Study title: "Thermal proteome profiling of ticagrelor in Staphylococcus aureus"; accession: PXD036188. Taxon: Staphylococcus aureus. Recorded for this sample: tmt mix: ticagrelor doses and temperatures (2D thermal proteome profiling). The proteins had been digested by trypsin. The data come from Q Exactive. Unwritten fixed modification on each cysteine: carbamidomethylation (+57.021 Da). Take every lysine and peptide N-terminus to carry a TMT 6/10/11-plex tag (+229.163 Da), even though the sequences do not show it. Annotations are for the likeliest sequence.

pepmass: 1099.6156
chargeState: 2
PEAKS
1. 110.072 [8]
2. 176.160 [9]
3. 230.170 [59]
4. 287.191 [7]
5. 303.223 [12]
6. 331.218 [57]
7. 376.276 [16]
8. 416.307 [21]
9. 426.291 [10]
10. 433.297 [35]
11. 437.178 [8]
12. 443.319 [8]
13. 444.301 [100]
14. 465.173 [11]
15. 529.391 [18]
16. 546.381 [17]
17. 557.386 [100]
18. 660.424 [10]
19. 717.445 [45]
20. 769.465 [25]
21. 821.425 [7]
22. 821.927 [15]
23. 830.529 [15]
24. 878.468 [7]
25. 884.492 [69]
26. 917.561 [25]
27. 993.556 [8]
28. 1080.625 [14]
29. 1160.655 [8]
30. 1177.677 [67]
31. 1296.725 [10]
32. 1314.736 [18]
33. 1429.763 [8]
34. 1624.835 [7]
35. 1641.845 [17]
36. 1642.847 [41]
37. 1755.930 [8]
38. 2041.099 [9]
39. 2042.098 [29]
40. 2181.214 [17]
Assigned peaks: 376.28 [y1], 433.30 [y2], 546.38 [y3], 660.42 [y4], 717.45 [y5], 830.53 [y6], 917.56 [y7], 1080.63 [y8], 1177.68 [y9], 1314.74 [y10], 1429.76 [y11], 1641.85 [y13], 821.43 [y13++], 331.22 [b1], 444.30 [b2], 557.39 [b3], 769.47 [b5], 884.49 [b6], 1160.66 [y9-NH3], 1296.73 [y10-H2O], 426.29 [b2-H2O], 303.22 [a1], 416.31 [a2], 529.39 [a3], 465.17 [internal-PDDH], 110.07 [immonium H], 230.17 [whole tag]
Proposed peptide: TILPDDHPYSIGNLGK, almost certain
Calculated mass: 2197.2149 Da
Matched intensity: 82%
Bond coverage: 14 of 15
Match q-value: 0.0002
Neutral mass: 2197.217 Da